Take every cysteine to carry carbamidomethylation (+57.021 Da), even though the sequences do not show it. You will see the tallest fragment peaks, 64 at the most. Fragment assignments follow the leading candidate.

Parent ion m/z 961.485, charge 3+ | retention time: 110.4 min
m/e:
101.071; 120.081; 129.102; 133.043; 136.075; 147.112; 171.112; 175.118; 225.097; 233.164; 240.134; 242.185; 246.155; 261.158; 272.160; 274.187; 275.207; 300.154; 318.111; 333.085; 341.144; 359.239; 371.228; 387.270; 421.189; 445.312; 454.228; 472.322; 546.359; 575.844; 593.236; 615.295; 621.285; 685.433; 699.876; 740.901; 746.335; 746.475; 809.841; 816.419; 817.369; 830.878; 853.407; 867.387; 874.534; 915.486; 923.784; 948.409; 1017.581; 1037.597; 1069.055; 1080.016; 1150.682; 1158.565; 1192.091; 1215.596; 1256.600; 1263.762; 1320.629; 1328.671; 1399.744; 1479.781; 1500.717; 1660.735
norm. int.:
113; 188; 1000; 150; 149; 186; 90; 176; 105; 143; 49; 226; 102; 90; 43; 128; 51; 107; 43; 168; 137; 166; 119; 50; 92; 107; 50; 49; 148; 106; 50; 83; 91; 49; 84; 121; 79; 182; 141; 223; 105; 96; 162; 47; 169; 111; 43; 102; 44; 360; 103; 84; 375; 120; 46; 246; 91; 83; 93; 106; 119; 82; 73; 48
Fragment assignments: 147.112: y1 +K, 275.207: y2 +K, 445.312: y4 +GL, 546.359: y5 +T, 746.475: y7 +TV, 874.534: y8 +Q, 1037.597: y9 +Y, 1150.682: y10 +L, 575.844: y10++, 1263.762: y11 +I, 1320.629: y23++, 242.185: b2 +LK, 371.228: b3 +E, 615.295: b5 +ED, 746.335: b6 +M, 817.369: b7 +A, 948.409: b8 +M, 809.841: b14++, 129.102: y1-H2O, 272.160: int. TGL, 318.111: int. DMA, 101.071: imm Q, 136.075: imm Y
Best match: LKEEDMAMNAQQDNILYQTVTGLKK at M+1, 85%
Chemical formula: C123H205N33O42S2; From protein: Serine/threonine-protein kinase RIO1 (RIOK1, Q9BRS2); Position in protein: 450-474; Protein's organism: Homo sapiens; Order not shown by the fragments: L1-K2, E4-D5, N9-N14, T19-V20, G22-L23

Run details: Taxon: Homo sapiens. The proteins underwent trypsin digestion. Precursors were fragmented using HCD.